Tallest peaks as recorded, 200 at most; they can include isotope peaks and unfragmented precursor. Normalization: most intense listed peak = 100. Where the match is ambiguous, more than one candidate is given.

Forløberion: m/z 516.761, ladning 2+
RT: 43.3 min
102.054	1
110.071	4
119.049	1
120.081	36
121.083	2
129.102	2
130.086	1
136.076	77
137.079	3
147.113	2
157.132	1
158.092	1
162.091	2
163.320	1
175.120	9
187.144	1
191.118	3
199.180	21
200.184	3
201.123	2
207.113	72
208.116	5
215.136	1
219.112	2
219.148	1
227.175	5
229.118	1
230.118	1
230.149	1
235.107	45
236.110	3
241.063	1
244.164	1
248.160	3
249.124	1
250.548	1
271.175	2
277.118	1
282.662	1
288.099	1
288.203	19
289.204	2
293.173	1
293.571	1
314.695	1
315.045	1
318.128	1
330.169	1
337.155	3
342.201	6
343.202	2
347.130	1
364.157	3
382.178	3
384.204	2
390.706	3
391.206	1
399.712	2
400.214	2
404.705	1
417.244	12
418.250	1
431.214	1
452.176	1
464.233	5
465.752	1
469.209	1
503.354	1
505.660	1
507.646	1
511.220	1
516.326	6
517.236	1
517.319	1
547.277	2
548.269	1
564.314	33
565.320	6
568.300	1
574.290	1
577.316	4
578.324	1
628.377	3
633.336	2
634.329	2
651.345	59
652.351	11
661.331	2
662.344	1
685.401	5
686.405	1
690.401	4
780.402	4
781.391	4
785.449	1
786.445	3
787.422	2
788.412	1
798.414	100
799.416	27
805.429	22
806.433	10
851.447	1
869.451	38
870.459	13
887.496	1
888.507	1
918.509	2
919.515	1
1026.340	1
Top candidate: YAFSFELR
Estimated probability: 99%
Modified residues: none
Chemical formula: C50H69N11O13
Intensity explained: 77%
Cleavages seen: 7 of 7
Neutral mass: 1031.507 Da
Order not shown by the fragments: none
Peak identities:
mz,ion
175.120,y1
288.203,y2
417.244,y3
564.314,y4
282.662,y4^2
651.345,y5
798.414,y6
399.712,y6^2
869.451,y7
235.107,b2
382.178,b3
469.209,b4
158.092,y1-NH3
271.175,y2-NH3
633.336,y5-H2O
780.402,y6-H2O
781.391,y6-NH3
390.706,y6-H2O^2
851.447,y7-H2O
207.113,a2
191.118,internal AF-CO
219.112,internal AF
249.124,internal FE-CO
277.118,internal FE
511.220,internal FSFE
102.054,imm. E
120.081,imm. F
136.076,imm. Y
121.083,imm. F iso1
137.079,imm. Y iso1
208.116,a2 iso1
236.110,b2 iso1
289.204,y2 iso1
391.206,y6-H2O^2 iso1
400.214,y6^2 iso1
418.250,y3 iso1
565.320,y4 iso1
652.351,y5 iso1
799.416,y6 iso1
870.459,y7 iso1

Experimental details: Experimental condition: run type: standard. Method used for fragmentation: HCD. Material: synthetic peptides.